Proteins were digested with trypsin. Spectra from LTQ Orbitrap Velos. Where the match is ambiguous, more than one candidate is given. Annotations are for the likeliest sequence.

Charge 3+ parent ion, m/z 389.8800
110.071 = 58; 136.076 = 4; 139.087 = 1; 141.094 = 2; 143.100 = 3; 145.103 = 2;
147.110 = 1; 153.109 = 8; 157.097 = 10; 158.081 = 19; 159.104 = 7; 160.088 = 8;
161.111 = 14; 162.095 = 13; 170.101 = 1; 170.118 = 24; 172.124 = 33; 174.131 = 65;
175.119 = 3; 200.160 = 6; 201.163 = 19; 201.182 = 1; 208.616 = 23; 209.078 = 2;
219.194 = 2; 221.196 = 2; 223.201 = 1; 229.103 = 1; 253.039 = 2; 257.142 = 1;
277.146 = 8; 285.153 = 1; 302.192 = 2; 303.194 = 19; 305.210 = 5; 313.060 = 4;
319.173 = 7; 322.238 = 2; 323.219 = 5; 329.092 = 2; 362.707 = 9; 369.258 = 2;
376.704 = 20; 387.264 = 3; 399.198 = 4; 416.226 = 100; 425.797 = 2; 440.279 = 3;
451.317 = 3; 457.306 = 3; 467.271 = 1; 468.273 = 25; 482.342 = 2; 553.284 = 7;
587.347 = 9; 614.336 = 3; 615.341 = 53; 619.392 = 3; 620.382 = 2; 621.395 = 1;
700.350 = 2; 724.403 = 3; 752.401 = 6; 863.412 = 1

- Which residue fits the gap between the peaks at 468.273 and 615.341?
  For a gap of 147.068, the match is phenylalanine (F), with residue mass 147.068.

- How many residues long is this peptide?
  It contains 7 residues.

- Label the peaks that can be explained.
  immonium H (110.071), immonium Y (136.076), y3++ (160.088), y1+ (175.119), y4++ (208.616), y5++ (277.146), tag ion (305.210), y3+ (319.173), b3++ (376.704), y4-NH3+ (399.198), y4+ (416.226), a1+ (440.279), b1+ (468.273), y5+ (553.284), a2+ (587.347), b2+ (615.341), y6+ (700.350), a3+ (724.403), b3+ (752.401)

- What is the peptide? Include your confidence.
  [iTRAQ8plex]-YFHPGSR
Match confidence: 95%

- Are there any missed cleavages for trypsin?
  There are none.

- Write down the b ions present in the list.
  b1, b2 and b3.

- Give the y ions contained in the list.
  y1, y3, y4, y5 and y6.